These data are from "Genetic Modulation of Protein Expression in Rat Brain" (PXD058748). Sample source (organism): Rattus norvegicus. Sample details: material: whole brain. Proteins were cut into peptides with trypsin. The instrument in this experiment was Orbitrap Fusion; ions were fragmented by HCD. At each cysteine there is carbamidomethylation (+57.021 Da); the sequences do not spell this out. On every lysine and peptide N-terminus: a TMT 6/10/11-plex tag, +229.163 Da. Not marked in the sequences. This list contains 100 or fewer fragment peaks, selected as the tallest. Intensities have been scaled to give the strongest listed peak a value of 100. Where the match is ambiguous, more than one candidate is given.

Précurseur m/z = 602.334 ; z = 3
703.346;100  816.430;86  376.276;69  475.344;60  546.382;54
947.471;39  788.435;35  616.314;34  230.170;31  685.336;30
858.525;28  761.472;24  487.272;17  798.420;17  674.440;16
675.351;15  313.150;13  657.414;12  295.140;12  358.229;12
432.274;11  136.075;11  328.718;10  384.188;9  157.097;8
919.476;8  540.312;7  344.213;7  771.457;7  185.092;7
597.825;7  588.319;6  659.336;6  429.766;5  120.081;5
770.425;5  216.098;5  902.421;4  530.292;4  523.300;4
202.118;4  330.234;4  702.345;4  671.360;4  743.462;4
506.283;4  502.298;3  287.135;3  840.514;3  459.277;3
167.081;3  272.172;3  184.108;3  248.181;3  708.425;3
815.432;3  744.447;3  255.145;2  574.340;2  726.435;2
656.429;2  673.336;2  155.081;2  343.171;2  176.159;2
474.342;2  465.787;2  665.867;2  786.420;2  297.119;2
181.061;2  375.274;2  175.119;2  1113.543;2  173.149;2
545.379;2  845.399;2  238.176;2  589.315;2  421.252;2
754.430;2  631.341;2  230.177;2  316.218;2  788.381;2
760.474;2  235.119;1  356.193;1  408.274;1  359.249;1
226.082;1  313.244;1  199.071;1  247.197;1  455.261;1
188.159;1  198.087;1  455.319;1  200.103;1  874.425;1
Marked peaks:
ion	m/z
y_1 +K	376.276
y_2 +V	475.344
y_2 2+	238.176
y_3 +A	546.382
y_4 +Q	674.440
y_5 +S	761.472
y_6 +P	858.525
y_6 2+	429.766
b_1 +Q	358.229
b_2 +E	487.272
b_3 +E	616.314
b_4 +S	703.346
b_5 +L	816.430
b_6 +M	947.471
y_1-NH3	359.249
y_4-H2O	656.429
y_4-NH3	657.414
y_5-H2O	743.462
y_5-NH3	744.447
y_6-H2O	840.514
y_6-NH3 2+	421.252
b_4-H2O	685.336
b_5-H2O	798.420
b_8-H2O	1113.543
a_1	330.234
a_2	459.277
a_3	588.319
a_4	675.351
a_5	788.435
a_6	919.476
internal PS-CO	157.097
internal PS-H2O	167.081
internal PS	185.092
internal SQ-H2O	198.087
internal QA	200.103
internal SQ	216.098
internal SQA	287.135
internal PSQ-H2O	295.140
internal PSQ	313.150
internal PSQA	384.188
tag ion	230.170
ID: QEESLMPSQAVK
Chance of being right: 99%
PTMs: only the fixed ones
Calculated mass: 1803.9806 Da
Intensity explained: 81%
Cleavages seen: 11 of 11
Observed mass: 1803.980 Da
Order taken from the database: none